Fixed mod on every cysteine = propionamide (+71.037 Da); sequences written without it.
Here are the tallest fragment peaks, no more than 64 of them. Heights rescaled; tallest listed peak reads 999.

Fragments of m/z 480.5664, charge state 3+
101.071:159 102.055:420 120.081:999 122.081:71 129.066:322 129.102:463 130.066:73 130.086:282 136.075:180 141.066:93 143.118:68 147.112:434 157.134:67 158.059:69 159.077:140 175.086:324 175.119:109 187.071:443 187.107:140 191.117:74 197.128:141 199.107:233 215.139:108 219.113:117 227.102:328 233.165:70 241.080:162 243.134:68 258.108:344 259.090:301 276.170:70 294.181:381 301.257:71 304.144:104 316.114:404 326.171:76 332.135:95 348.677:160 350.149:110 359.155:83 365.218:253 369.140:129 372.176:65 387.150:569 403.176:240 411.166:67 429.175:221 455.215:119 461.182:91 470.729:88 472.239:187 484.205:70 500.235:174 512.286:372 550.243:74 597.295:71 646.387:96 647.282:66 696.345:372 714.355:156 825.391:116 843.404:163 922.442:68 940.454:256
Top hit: AGEEIPEW(+15.99)FAFK (0.90)
Modifications: oxidation on W8
Molecular formula: C69H94N14O20
Error: +0.3 ppm
Explained intensity: 76%
Bond coverage: 10 of 11
Protein: Sulphate adenylyltransferase catalytic domain-containing protein (PANT1444_LOCUS11597, A0A7S0EPR6)
Protein positions: 171-182
Measured neutral mass: 1438.677 Da
What each peak is:
- a2, 101.071
- immonium E, 102.055
- immonium F, 120.081
- b2, 129.066
- y1-H2O, 129.102
- y1-NH3, 130.086
- y1, 147.112
- internal GE-CO, 159.077
- internal GE, 187.071
- internal FA-CO, 191.117
- internal PE-CO, 199.107
- internal EI-CO, 215.139
- internal FA, 219.113
- internal PE, 227.102
- internal EE-H2O, 241.080
- internal EI, 243.134
- b3, 258.108
- internal EE, 259.090
- y2-H2O, 276.170
- y2, 294.181
- internal GEE, 316.114
- internal W(+15.99)F, 350.149
- a4, 359.155
- y3, 365.218
- b4-H2O, 369.140
- internal EEI, 372.176
- b4, 387.150
- internal PEW(+15.99)-H2O, 411.166
- internal PEW(+15.99), 429.175
- y7(2+), 470.729
- a5, 472.239
- b5, 500.235
- y4, 512.286
- internal PEW(+15.99)FA, 647.282
- y5, 714.355
- y6-H2O, 825.391
- y6, 843.404
- y7-H2O, 922.442
- y7, 940.454

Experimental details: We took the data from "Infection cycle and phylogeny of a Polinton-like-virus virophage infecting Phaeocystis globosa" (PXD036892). Recorded for this sample: method: Q Exactive HF. The digesting enzyme was trypsin. Dissociation method: HCD.